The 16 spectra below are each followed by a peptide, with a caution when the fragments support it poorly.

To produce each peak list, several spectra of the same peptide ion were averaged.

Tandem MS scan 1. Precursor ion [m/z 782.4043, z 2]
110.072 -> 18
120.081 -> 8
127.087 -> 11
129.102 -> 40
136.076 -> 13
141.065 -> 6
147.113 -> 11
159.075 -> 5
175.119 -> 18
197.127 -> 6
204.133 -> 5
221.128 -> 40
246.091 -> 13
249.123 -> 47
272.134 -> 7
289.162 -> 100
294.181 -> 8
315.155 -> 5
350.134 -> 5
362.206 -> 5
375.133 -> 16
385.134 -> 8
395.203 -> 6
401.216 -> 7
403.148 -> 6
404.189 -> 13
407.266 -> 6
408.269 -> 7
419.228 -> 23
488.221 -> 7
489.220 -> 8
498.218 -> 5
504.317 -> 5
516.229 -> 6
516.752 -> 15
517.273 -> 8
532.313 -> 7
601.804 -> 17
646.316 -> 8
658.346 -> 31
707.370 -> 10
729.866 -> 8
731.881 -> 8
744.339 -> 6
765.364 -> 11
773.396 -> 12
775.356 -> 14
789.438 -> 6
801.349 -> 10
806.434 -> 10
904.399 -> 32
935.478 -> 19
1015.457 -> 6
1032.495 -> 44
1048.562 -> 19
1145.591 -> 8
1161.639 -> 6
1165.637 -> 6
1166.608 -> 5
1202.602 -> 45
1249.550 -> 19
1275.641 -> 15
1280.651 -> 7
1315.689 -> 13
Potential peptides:
* TFIGIKEEEIN[Deamidated]NR - 0.99
Molecular formula: C68H110N18O24
Protein's organism: Escherichia coli
Residues whose order the peaks leave open: none
Fragment assignments: 120.081: Imm-F, 175.119: y1, 221.128: a2, 249.123: b2, 272.134: y2-NH3, 289.162: y2, 362.206: b3, 401.216: b4-H2O, 404.189: y3, 419.228: b4, 504.317: a5, 516.229: internal KEEE, 516.752: y8^2, 517.273: y4, 532.313: b5, 601.804: y10^2, 646.316: y5, 658.346: y11^2, 731.881: y12^2, 773.396: precursor-H2O^2, 775.356: y6, 904.399: y7, 1032.495: y8, 1202.602: y10, 1275.641: b11, 1315.689: y11

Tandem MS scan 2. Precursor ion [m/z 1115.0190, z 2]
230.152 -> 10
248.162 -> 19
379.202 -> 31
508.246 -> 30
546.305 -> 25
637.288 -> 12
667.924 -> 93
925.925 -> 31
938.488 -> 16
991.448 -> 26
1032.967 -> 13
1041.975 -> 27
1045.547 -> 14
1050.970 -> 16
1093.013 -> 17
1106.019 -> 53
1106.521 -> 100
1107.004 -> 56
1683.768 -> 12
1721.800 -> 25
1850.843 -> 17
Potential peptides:
* SSSKRPTGMLTNSNMEEMTK - 0.90
Molecular formula: C88H153N27O34S3
Protein's organism: Escherichia coli
Residues whose order the peaks leave open: S1-R5, P6-L10, T11-M15
Fragment assignments: 230.152: y2-H2O, 248.162: y2, 379.202: y3, 508.246: y4, 546.305: b5, 637.288: y5, 925.925: b17^2, 991.448: b18^2, 1032.967: b19-H2O^2, 1041.975: b19^2, 1045.547: b10, 1106.019: precursor-H2O^2, 1106.521: precursor-NH3^2, 1721.800: b16, 1850.843: b17

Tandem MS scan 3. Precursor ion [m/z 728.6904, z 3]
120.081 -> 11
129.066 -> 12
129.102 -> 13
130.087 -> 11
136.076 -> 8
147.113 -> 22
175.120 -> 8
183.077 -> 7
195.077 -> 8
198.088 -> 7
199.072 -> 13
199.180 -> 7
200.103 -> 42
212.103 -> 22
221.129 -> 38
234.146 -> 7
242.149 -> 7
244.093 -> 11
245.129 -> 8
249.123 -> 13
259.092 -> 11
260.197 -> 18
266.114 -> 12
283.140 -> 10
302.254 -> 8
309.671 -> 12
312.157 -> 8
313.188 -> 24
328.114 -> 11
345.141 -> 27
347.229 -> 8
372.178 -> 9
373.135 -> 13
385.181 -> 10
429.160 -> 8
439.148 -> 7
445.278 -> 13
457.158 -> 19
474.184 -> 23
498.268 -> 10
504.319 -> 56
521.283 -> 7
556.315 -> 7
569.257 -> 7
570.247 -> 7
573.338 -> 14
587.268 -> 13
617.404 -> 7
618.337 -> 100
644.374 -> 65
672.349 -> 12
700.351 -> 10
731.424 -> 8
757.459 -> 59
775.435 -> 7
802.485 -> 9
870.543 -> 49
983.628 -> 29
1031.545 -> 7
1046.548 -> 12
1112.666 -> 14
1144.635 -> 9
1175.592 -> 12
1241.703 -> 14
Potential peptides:
* TFSAETTLNN[Deamidated]GTNTIPFQAR - 0.65
* TFSAETTLN[Deamidated]NGTNTIPFQAR - 0.20
Fragment assignments (best match): 120.081: Imm-F, 175.120: y1, 221.129: a2, 249.123: b2, 309.671: y5^2, 521.283: y4, 618.337: y5, 731.424: y6

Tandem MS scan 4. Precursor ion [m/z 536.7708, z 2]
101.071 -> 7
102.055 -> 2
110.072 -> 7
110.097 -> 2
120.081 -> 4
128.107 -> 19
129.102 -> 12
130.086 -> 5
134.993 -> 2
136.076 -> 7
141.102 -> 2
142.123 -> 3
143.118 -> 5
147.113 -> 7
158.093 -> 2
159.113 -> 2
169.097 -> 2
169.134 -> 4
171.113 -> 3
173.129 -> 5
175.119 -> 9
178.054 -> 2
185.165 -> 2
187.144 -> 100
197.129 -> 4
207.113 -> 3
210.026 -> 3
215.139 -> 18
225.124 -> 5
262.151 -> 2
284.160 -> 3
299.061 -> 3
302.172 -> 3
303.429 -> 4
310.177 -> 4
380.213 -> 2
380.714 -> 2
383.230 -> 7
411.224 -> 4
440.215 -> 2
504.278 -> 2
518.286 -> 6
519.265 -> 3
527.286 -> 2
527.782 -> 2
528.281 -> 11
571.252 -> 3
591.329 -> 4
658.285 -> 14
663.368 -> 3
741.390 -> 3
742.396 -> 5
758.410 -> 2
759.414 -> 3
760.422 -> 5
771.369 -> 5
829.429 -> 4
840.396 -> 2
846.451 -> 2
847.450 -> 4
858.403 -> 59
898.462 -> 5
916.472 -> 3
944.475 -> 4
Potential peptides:
* TISISC[Carbamidomethyl]TYK - 0.99
Molecular formula: C46H77N11O16S
Residues whose order the peaks leave open: T1-I2
Fragment assignments: 129.102: y1-H2O, 130.086: y1-NH3, 136.076: Imm-Y, 147.113: y1, 187.144: a2, 197.129: b2-H2O, 215.139: b2, 284.160: b3-H2O, 302.172: b3, 310.177: y2, 411.224: y3, 571.252: y4, 658.285: y5, 771.369: y6, 840.396: y7-H2O, 858.403: y7

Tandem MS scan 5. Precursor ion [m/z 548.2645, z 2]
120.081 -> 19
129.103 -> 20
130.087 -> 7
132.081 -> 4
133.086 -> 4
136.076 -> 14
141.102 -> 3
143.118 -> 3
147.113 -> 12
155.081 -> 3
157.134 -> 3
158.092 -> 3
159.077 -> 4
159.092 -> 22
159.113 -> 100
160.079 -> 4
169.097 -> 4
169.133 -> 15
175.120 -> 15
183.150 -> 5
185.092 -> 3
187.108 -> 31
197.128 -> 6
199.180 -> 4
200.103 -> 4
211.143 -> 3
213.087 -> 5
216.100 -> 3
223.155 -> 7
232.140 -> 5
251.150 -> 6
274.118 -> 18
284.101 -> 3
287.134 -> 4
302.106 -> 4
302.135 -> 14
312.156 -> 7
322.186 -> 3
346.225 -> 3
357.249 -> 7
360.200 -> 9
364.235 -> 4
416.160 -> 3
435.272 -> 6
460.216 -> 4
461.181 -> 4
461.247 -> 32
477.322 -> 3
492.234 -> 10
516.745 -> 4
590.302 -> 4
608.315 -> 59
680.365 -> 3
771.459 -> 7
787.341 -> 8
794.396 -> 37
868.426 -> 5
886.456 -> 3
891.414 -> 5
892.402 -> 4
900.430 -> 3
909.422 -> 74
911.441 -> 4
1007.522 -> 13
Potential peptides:
* SVDWFTQGR - 0.99
Molecular formula: C49H70N14O15
Protein's organism: Escherichia coli
Residues whose order the peaks leave open: S1-V2
Fragment assignments: 120.081: Imm-F, 158.092: y1-NH3, 159.092: Imm-W, 159.113: a2, 169.097: b2-H2O, 175.120: y1, 187.108: b2, 232.140: y2, 287.134: internal TQG, 302.135: b3, 360.200: y3, 461.247: y4, 590.302: y5-H2O, 608.315: y5, 794.396: y6, 891.414: y7-H2O, 892.402: y7-NH3, 909.422: y7

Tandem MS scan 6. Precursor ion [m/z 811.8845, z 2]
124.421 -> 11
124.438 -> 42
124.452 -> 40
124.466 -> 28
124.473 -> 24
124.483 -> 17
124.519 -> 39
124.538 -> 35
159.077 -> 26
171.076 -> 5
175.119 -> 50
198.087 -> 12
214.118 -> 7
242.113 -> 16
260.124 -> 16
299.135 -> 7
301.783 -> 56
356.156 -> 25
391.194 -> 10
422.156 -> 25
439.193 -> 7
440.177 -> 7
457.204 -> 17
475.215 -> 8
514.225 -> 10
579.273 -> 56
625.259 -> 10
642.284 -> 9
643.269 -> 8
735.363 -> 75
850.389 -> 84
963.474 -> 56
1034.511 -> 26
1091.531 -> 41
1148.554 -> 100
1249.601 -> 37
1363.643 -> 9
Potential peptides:
* TGTNTGGAIDGVSTTDR - 0.99
Molecular formula: C63H107N21O29
Protein's organism: Escherichia coli
Residues whose order the peaks leave open: T1-G2, G11-V12, S13-T14, T15-D16
Fragment assignments: 159.077: b2, 175.119: y1, 242.113: b3-H2O, 260.124: b3, 356.156: b4-H2O, 391.194: y3, 457.204: b5-H2O, 475.215: b5, 514.225: b6-H2O, 579.273: y5, 642.284: b8-H2O, 643.269: b8-NH3, 735.363: y7, 850.389: y8, 963.474: y9, 1034.511: y10, 1091.531: y11, 1148.554: y12, 1249.601: y13, 1363.643: y14

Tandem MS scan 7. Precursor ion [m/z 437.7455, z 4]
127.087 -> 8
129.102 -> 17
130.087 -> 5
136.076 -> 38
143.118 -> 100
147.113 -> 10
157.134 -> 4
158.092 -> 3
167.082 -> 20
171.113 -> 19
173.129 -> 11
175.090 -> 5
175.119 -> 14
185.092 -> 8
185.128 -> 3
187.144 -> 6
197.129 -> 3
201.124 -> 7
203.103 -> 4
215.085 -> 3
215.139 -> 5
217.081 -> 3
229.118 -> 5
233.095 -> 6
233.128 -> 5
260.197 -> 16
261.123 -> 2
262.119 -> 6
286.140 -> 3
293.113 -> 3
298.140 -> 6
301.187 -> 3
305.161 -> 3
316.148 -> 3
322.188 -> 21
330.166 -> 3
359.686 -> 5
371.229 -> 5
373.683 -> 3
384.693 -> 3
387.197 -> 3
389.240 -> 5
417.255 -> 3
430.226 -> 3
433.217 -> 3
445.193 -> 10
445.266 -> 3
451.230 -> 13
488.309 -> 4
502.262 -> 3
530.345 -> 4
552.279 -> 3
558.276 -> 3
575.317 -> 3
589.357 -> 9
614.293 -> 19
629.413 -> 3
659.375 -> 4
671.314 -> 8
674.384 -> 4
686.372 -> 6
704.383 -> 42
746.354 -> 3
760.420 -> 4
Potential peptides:
* STTRYHLPYVLNRK - 0.90
Molecular formula: C79H126N24O21
Protein's organism: Escherichia coli
Residues whose order the peaks leave open: S1-Y5, P8-Y9, N12-R13
Fragment assignments: 129.102: y1-H2O, 130.087: y1-NH3, 136.076: Imm-Y, 147.113: y1, 305.161: b5^2, 373.683: b6^2, 417.255: y3, 430.226: b7^2, 445.266: y7^2, 530.345: y4, 629.413: y5, 746.354: b6

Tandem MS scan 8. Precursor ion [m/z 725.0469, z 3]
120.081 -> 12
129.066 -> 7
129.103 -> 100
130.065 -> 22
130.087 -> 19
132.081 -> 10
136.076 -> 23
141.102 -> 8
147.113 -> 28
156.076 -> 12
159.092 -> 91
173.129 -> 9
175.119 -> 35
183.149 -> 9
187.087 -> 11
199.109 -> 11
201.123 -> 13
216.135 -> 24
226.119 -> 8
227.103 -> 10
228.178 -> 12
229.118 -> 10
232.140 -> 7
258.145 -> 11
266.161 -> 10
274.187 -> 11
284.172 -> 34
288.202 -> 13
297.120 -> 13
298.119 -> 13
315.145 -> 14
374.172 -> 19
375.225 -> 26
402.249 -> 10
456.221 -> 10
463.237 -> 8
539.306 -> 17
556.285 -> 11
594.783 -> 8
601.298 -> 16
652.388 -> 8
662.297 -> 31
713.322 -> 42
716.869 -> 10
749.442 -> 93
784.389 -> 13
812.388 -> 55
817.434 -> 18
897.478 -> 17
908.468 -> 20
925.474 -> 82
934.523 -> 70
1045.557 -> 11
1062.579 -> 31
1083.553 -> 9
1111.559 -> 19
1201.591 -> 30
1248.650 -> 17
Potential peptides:
* SRPDAGEVLWQGQPLHQVR - 0.99
Molecular formula: C95H149N31O28
Protein's organism: Escherichia coli
Residues whose order the peaks leave open: S1-D4, A5-E7, G12-Q13
Fragment assignments: 129.066: internal AG, 159.092: Imm-W, 175.119: y1, 201.123: internal EV-CO, 226.119: internal QP, 229.118: internal EV, 274.187: y2, 315.145: internal WQ, 375.225: y6^2, 402.249: y3, 456.221: b4, 463.237: b9^2, 539.306: y4, 556.285: b10^2, 652.388: y5, 713.322: b7, 749.442: y6, 784.389: a8, 812.388: b8, 897.478: a9, 925.474: b9, 934.523: y8, 1045.557: y9-NH3, 1062.579: y9, 1083.553: a10, 1111.559: b10, 1248.650: y10

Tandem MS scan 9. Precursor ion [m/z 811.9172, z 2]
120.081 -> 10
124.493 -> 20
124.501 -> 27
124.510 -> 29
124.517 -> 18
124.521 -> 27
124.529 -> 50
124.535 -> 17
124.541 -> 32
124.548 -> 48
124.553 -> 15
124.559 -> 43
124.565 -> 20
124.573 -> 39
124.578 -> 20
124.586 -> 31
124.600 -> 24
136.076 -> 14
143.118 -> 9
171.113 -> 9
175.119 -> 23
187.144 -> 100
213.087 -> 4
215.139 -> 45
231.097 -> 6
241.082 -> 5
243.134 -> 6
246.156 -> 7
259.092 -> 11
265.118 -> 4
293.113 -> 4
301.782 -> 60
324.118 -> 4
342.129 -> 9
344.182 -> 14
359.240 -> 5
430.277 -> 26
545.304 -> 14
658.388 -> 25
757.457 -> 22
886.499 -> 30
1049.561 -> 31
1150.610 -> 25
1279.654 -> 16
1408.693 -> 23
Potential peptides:
* TLEETYEVLDAIAR - 0.99
Molecular formula: C71H115N17O26
Protein's organism: Escherichia coli
Residues whose order the peaks leave open: T1-L2
Fragment assignments: 136.076: Imm-Y, 175.119: y1, 187.144: a2, 213.087: internal ET-H2O, 215.139: b2, 231.097: internal ET, 241.082: internal EE-H2O, 243.134: internal LE, 246.156: y2, 259.092: internal EE, 265.118: internal TY, 293.113: internal YE, 344.182: b3, 359.240: y3, 430.277: y4, 545.304: y5, 658.388: y6, 757.457: y7, 886.499: y8, 1049.561: y9, 1150.610: y10, 1279.654: y11, 1408.693: y12

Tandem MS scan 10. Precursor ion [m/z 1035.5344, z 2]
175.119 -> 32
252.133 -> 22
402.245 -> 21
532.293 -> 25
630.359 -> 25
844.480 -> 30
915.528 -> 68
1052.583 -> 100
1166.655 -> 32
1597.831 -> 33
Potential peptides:
* TPAGFSSEQIHATLVENLR - 0.90
Molecular formula: C90H144N26O30
Protein's organism: Escherichia coli
Residues whose order the peaks leave open: T1-I10, T13-L14, V15-E16, N17-L18
Fragment assignments: 175.119: y1, 252.133: b3-H2O, 402.245: y3, 630.359: y5, 844.480: y7, 915.528: y8, 1052.583: y9

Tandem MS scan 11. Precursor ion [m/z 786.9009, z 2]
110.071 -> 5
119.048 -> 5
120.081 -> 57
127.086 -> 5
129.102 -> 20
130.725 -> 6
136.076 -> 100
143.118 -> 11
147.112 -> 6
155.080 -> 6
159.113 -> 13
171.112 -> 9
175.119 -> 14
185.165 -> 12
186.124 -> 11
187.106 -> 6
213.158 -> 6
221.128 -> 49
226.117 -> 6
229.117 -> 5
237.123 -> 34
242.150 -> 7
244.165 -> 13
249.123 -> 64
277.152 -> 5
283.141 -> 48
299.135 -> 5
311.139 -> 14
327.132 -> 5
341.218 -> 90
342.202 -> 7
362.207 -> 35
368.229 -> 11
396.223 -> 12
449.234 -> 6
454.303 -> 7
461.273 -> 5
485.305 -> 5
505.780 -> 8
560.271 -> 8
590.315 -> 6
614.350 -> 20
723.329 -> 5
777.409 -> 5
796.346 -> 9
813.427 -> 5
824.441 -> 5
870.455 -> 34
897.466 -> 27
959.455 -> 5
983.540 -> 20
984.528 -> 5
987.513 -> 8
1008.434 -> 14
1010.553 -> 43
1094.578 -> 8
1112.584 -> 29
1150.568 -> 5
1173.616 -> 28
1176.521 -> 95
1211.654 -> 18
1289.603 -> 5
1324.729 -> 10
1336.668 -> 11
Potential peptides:
* SVGKLEPGELYYFA - 0.99
Molecular formula: C75H109N15O22
Protein's organism: Escherichia coli
Residues whose order the peaks leave open: S1-V2, G3-L5, P7-E9, F13-A14
Fragment assignments: 120.081: Imm-F, 136.076: Imm-Y, 159.113: a2, 187.106: b2, 226.117: b3-H2O, 237.123: y2, 449.234: b9^2, 485.305: b5, 505.780: b10^2, 560.271: internal PGELY, 614.350: b6, 723.329: internal PGELYY, 897.466: b9, 959.455: y8, 1010.553: b10, 1173.616: b11, 1336.668: b12

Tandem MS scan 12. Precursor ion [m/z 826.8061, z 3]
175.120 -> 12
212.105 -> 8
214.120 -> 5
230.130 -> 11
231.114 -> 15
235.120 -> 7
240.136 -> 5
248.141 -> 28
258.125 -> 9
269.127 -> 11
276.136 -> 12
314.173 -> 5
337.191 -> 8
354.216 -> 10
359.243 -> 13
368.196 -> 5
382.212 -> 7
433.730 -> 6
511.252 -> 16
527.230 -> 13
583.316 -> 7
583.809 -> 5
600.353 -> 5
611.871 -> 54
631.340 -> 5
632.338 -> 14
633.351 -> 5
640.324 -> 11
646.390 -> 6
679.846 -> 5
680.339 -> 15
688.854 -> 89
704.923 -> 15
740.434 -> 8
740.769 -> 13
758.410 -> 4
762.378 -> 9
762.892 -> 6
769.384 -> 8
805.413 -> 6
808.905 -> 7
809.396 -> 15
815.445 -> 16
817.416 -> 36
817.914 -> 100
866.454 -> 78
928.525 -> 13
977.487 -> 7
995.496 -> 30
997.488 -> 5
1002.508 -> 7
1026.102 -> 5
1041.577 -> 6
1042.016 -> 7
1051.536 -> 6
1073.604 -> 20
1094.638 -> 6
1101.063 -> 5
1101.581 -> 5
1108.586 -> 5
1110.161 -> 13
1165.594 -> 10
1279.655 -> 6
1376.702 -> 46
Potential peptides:
* TGTPAAQIGLKKGDVIIGANQQAVK - 0.90
Molecular formula: C108H188N32O34
Protein's organism: Escherichia coli
Residues whose order the peaks leave open: T1-T3, P4-A5, A6-V15, A19-K25
Fragment assignments: 740.434: y22^3, 740.769: y22^3 iso1, 758.410: y7, 815.445: y8, 928.525: y9, 1026.102: y20^2, 1041.577: y10, 1108.586: b23-NH3^2, 1110.161: y22^2

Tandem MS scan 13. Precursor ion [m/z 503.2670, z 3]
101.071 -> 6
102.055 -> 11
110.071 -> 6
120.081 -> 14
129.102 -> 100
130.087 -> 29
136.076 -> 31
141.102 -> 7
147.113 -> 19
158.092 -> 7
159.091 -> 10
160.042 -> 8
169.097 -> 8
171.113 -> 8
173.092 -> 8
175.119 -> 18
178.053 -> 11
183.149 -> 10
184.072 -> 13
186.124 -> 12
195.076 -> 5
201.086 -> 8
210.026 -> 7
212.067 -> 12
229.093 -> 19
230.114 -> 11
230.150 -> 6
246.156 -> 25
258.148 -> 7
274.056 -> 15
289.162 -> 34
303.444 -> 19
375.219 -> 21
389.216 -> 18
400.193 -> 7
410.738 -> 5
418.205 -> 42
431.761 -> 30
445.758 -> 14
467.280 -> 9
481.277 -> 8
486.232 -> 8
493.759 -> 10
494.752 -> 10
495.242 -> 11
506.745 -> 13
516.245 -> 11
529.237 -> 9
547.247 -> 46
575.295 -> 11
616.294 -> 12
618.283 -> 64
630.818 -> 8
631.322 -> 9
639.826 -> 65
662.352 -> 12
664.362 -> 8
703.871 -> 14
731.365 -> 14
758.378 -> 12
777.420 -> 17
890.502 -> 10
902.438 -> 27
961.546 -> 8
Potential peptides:
* TKERVYLAEEGGR - 0.99
Molecular formula: C64H106N20O22
Protein's organism: Escherichia coli
Residues whose order the peaks leave open: E3-R4, V5-Y6
Fragment assignments: 102.055: Imm-E, 136.076: Imm-Y, 158.092: y1-NH3, 173.092: internal AE-CO, 175.119: y1, 201.086: internal AE, 230.150: b2, 258.148: b4^2, 289.162: y3, 389.216: b6^2, 400.193: y4-H2O, 418.205: y4, 445.758: b7^2, 481.277: b8^2, 529.237: y5-H2O, 547.247: y5, 618.283: y6, 630.818: y11-H2O^2, 631.322: y11-H2O^2 iso1, 639.826: y11^2, 703.871: y12^2, 731.365: y7, 777.420: b6, 890.502: b7, 961.546: b8

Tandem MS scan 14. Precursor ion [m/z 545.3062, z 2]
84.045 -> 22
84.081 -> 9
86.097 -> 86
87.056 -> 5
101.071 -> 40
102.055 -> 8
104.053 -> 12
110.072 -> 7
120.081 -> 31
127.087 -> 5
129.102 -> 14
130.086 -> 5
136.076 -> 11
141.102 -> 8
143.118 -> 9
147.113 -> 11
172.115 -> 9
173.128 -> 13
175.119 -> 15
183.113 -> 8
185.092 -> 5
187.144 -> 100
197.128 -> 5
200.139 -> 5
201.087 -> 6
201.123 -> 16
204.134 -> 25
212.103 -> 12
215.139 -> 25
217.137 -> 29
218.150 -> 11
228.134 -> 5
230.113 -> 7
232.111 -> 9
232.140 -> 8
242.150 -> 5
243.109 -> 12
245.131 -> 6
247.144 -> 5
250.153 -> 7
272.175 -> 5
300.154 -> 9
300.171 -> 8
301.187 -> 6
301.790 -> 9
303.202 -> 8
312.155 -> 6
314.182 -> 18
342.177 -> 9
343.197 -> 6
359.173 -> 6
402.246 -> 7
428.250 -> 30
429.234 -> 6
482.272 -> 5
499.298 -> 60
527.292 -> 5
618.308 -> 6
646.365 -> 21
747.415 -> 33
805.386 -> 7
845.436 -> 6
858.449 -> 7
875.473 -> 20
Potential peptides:
* TLQTFPGIGR - 0.99
Molecular formula: C49H80N14O14
Protein's organism: Escherichia coli
Residues whose order the peaks leave open: T1-L2, G7-I8
Fragment assignments: 84.045: Imm-Q-NH3, 86.097: Imm-L/I, 101.071: Imm-Q, 120.081: Imm-F, 175.119: y1, 187.144: a2, 197.128: b2-H2O, 212.103: internal QT-H2O, 215.139: b2, 217.137: internal FP-CO, 228.134: internal GIG, 230.113: internal QT, 232.140: y2, 242.150: internal LQ, 245.131: internal FP, 250.153: y5^2, 343.197: b3, 402.246: y4, 429.234: y8-H2O^2, 482.272: y5-NH3, 499.298: y5, 646.365: y6, 747.415: y7, 875.473: y8

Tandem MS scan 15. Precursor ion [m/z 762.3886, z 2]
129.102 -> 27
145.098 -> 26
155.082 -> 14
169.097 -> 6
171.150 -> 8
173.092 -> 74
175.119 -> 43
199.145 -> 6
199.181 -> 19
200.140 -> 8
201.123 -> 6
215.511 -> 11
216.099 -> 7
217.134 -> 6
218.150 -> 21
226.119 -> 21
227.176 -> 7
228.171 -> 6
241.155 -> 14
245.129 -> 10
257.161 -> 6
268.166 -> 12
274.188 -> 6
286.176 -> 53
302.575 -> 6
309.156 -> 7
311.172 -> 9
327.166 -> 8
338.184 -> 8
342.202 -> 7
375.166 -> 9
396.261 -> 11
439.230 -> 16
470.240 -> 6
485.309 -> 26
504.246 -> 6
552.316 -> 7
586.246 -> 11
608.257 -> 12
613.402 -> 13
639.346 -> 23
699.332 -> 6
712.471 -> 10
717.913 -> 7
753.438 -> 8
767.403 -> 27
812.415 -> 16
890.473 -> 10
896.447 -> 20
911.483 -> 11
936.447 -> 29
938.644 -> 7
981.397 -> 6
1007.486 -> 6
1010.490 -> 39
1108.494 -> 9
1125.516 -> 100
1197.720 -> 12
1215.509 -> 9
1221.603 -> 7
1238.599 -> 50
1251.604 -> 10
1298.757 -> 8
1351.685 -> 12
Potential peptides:
* TALIDNEQSLTYR - 0.99
Molecular formula: C65H106N18O24
Residues whose order the peaks leave open: T1-A2
Fragment assignments: 145.098: a2, 155.082: b2-H2O, 173.092: b2, 175.119: y1, 199.181: internal LI-CO, 201.123: internal SL, 216.099: internal QS, 227.176: internal LI, 268.166: b3-H2O, 286.176: b3, 338.184: y2, 342.202: internal LID, 439.230: y3, 552.316: y4, 639.346: y5, 767.403: y6, 896.447: y7, 1010.490: y8, 1108.494: y9-NH3, 1125.516: y9, 1238.599: y10, 1351.685: y11

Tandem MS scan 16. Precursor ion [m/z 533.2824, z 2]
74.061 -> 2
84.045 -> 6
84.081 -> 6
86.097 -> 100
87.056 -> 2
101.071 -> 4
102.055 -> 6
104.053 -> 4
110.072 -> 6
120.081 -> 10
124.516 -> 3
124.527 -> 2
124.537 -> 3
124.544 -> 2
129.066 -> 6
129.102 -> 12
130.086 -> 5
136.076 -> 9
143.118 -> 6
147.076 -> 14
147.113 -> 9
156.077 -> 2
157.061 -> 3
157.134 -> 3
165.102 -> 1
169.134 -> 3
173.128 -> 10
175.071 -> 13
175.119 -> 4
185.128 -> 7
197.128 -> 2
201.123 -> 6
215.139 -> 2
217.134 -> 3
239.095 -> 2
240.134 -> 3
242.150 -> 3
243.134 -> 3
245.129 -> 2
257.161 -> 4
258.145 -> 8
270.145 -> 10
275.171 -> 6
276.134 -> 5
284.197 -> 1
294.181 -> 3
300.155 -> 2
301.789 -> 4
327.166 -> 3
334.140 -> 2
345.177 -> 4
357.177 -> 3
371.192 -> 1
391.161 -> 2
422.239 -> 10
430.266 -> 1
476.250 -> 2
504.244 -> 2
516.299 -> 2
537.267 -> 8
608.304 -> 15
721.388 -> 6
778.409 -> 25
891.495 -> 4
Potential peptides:
* SSLGLADFQK - 0.99
Molecular formula: C47H76N12O16
Protein's organism: Escherichia coli
Residues whose order the peaks leave open: none
Fragment assignments: 84.045: Imm-Q-NH3, 84.081: Imm-K-NH3, 86.097: Imm-L/I, 101.071: Imm-Q, 120.081: Imm-F, 129.102: y1-H2O, 130.086: y1-NH3, 147.076: a2, 147.113: y1, 157.061: b2-H2O, 157.134: internal LA-CO, 173.128: internal SL-CO, 175.071: b2, 185.128: internal LA, 201.123: internal SL, 242.150: internal GLA, 257.161: y2-H2O, 258.145: y2-NH3, 270.145: b3-H2O, 275.171: y2, 276.134: internal FQ, 284.197: internal LGL, 300.155: internal LAD, 327.166: b4-H2O, 334.140: internal ADF, 345.177: b4, 357.177: internal GLAD, 391.161: internal DFQ, 422.239: y3, 537.267: y4, 608.304: y5, 721.388: y6, 778.409: y7, 891.495: y8

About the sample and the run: Sample organism: Escherichia coli. The method of fragmentation was HCD.